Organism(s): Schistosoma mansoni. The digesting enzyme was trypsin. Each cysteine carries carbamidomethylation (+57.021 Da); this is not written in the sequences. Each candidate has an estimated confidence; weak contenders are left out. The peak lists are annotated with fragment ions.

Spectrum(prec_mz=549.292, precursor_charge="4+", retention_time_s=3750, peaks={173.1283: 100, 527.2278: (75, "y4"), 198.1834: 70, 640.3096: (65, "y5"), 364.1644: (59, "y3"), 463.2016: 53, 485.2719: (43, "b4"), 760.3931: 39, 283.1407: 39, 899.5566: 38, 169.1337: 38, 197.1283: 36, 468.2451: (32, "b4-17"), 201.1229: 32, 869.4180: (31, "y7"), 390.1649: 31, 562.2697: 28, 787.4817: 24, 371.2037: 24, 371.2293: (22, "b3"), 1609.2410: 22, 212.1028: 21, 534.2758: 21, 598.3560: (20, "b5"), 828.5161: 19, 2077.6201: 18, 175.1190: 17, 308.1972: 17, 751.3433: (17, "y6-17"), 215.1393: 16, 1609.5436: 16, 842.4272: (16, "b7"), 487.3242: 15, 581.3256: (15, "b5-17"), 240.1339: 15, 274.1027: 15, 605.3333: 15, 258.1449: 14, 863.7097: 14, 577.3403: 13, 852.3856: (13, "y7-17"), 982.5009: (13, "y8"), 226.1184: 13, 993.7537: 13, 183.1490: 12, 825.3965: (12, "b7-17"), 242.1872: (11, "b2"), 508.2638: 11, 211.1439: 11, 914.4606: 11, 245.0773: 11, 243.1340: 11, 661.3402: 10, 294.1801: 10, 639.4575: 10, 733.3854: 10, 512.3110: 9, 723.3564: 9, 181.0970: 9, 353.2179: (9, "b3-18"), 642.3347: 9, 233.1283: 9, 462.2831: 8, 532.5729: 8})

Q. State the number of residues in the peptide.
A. Peptide length = 18 residues.

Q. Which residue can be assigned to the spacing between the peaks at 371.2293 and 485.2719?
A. Delta = 114.0426; match: asparagine (N) (residue mass 114.0429).

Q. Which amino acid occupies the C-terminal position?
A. K, lysine.

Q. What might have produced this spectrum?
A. KLENLDELEKLTQLYCGK 0.99

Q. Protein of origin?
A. Sds (Q3ZFF6), residues 157 to 174; the same sequence is also encoded elsewhere (other genes: 1).

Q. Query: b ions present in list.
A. b2, b3, b4, b5 and b7.